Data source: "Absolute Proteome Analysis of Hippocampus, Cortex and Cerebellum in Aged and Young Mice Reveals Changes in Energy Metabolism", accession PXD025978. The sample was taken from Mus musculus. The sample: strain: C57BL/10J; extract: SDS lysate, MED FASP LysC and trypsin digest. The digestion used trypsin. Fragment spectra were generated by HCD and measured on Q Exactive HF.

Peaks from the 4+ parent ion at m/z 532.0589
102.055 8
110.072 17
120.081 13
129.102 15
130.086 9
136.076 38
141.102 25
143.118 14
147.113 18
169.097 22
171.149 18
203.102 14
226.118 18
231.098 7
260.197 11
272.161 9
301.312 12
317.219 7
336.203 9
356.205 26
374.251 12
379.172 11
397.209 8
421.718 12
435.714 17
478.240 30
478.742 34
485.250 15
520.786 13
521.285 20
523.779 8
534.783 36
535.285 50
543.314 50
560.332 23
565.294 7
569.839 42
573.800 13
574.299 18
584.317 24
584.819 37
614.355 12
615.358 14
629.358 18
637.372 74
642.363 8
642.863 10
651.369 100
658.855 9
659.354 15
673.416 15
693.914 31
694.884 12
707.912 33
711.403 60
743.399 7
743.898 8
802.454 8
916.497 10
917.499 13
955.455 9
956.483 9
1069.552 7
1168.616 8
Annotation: imm. E (102.06), y1-H2O (129.10), y1-NH3 (130.09), imm. Y (136.08), y1 (147.11), y2 (260.20), y5++ (272.16), y3 (317.22), int(PEGL) (397.21), y5 (543.31), int(PAPEGL) (565.29), b11++ (569.84), y6 (614.36), b12-H2O++ (642.36), b12-NH3++ (642.86), b12++ (651.37), b13++ (707.91)
Leading candidate: RSIPVSARVATYLPAPEGLK - 0.90
PTMs: none
Share of listed intensity explained: 30%
Bonds covered: 8 of 19
Protein: Tenascin (Tnc, Q80YX1)
Location: 700-719
Observed mass: 2124.206 Da
Order not fixed by the main ion series: R1-T11, P16-E17
Likely co-fragmented peptide: VVHDYRQGIVPAGLTENELWRAK, charge 5, m/z 531.09; its peaks: b3 (336.20), y3 (374.25), y4 (560.33), y5 (673.42), y6 (802.45), y7 (916.50)